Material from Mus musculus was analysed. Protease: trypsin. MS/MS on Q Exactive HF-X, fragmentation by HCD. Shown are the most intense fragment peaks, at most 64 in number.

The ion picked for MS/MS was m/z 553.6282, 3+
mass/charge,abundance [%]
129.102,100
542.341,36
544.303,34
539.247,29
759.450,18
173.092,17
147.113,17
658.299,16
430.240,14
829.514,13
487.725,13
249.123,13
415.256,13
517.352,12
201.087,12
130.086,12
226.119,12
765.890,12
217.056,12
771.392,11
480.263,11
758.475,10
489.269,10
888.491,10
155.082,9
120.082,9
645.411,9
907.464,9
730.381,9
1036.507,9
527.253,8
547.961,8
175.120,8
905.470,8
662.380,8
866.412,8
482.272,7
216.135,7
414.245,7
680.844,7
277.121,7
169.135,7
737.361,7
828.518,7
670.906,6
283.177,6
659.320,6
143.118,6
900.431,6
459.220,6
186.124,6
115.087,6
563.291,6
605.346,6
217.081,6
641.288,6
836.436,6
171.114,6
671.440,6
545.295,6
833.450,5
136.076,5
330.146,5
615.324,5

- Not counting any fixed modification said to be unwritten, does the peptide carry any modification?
  No modifications to list.

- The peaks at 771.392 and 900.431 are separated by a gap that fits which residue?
  The difference is 129.039, which corresponds to glutamate (E), residue mass 129.043.

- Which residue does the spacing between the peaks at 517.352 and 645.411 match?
  It works out to 128.059, which fits glutamine (Q) (residue mass 128.059).

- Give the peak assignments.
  {"147.113": "y1", "517.352": "y4", "645.411": "y5", "759.450": "y6", "888.491": "y7", "680.844": "y11 2+", "730.381": "y12 2+", "765.890": "y13 2+", "658.299": "b6", "771.392": "b7", "900.431": "b8", "129.102": "y1-H2O", "130.086": "y1-NH3", "641.288": "b6-NH3", "547.961": "prec-NH3 3+"}

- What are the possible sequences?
  KAVDEDLENQTLRK
Confidence in the match: 99%

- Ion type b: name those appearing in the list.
  b6, b7 and b8.

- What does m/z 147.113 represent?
  The peak at m/z 147.113 comes from y1, that is, the last residue (K), charge 1+.

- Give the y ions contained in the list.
  y1, y4, y5, y6, y7, y11, y12 and y13.

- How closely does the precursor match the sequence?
  Calculated m/z 553.6284 implies an error of -0.4 ppm.